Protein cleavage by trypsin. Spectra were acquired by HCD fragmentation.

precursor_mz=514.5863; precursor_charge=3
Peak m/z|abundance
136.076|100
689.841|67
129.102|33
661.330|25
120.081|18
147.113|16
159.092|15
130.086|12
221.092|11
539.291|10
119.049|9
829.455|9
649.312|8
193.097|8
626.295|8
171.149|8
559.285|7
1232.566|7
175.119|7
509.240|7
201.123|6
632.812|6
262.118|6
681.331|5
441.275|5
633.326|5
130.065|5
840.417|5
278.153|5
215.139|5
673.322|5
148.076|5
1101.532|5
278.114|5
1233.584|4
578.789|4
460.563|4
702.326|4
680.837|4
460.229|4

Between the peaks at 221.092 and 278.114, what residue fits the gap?
The gap amounts to 57.022; the matching residue is glycine (G) at residue mass 57.021.

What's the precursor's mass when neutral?
The value is 1540.737 Da, the product of (m/z − 1.00728) and 3.

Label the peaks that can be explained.
y1 +K: 147.113
y2 +M: 278.153
y6: 702.326
y9^2+ +MKR: 559.285
y11^2+ +GF: 661.330
y12^2+ +G: 689.841
y12^3+: 460.229
b2 +YG: 221.092
b3 +G: 278.114
b7: 840.417
y1-H2O: 129.102
y1-NH3: 130.086
y12-NH3^2+: 681.331
a2: 193.097
internal GGF: 262.118
F immonium: 120.081
Y immonium: 136.076
y12^3+ isotope: 460.563

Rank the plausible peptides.
YGGFMKRYGGFMK (near certain, 99%)